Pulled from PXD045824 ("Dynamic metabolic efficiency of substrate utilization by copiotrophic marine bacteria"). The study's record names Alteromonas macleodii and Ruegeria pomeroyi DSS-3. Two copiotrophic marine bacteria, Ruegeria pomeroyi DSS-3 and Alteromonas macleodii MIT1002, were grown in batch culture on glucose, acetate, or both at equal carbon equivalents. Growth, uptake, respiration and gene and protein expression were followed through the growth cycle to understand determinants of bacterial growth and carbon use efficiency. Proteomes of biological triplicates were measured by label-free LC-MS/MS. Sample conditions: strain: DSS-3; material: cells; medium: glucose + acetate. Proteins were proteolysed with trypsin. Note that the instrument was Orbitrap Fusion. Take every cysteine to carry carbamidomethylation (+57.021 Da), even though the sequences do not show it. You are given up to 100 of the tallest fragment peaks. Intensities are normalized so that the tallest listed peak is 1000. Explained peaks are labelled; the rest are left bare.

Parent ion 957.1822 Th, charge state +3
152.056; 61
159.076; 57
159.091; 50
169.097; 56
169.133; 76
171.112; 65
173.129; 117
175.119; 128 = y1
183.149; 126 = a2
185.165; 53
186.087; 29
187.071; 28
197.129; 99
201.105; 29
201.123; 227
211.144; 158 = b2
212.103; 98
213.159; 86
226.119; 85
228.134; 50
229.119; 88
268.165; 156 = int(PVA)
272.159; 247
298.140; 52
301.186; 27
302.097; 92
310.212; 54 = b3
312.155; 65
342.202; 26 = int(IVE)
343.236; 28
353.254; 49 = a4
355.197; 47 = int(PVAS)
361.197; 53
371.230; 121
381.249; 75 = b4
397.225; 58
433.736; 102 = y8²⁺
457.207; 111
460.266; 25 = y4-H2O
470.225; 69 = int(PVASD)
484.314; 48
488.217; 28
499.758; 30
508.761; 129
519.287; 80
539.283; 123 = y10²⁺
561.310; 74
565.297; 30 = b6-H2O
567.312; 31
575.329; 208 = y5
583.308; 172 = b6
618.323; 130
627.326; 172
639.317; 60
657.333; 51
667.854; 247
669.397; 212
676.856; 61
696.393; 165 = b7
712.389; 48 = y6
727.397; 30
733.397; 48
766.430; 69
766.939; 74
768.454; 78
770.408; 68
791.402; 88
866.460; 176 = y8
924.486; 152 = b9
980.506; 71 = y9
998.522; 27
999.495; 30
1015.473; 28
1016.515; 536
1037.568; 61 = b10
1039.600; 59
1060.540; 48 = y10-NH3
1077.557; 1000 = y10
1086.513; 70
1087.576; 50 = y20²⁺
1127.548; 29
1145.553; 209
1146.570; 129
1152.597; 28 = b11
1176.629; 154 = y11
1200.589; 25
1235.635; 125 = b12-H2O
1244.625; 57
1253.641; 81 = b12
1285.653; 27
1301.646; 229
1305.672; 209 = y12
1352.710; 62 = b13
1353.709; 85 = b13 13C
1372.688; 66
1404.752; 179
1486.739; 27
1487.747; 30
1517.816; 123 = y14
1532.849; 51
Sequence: IPVASDLPMIDTVIVEVPNPGHPFGVR (0.80) / PIVASDLPMIDTVIVEVPNPGHPFGVR (0.15)
The peaks leave doubt about the order of one residue pair.
Measured neutral mass: 2868.525 Da